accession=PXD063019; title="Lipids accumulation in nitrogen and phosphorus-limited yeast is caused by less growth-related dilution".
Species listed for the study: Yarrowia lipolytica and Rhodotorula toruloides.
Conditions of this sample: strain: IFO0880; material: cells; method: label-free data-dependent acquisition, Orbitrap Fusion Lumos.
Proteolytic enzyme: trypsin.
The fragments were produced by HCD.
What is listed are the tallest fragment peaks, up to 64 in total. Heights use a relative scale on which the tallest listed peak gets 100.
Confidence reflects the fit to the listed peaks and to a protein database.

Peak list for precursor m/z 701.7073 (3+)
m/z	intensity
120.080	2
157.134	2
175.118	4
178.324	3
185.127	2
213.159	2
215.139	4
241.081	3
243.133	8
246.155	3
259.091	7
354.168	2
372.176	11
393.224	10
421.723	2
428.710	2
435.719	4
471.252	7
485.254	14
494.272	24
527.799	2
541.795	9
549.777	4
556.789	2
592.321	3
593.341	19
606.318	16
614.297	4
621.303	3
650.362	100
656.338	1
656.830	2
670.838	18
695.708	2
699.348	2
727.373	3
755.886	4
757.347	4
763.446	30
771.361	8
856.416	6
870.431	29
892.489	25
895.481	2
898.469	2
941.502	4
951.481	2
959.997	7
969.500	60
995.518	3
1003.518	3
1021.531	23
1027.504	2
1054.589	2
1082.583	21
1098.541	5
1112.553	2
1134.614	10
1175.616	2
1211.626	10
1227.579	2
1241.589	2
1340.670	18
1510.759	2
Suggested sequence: IAEGRDEVVLEELGVTFAR
Probability correct: 99%
Elemental formula: C92H151N25O31 | Calculated monoisotopic mass: 2102.1008 Da | Mass error: -0.3 ppm | Backbone bonds with an ion: 15 of 18 | Precursor neutral mass: 2102.100 Da | Order taken from the database: G4-E7
Marked peaks: y1 175.118; y2 246.155; y3 393.224; y4 494.272; y5 593.341; y6 650.362; y7 763.446; y8 892.489; y9 1021.531; y10 1134.614; y16++ 895.481; y17++ 959.997; y18++ 995.518; b2 185.127; b7 771.361; b8 870.431; b8++ 435.719; b9 969.500; b9++ 485.254; b10 1082.583; b10++ 541.795; b11 1211.626; b11++ 606.318; b12 1340.670; b12++ 670.838; b13++ 727.373; b14++ 755.886; y9-H2O 1003.518; b9-H2O 951.481; a2 157.134; a9 941.502; a10 1054.589; p-H2O+++ 695.708; internal-VL 213.159; internal-LE-CO 215.139; internal-EE-H2O 241.081; internal-LE 243.133; internal-EE 259.091; internal-LEE-H2O 354.168; internal-LEE 372.176; imm(F) 120.080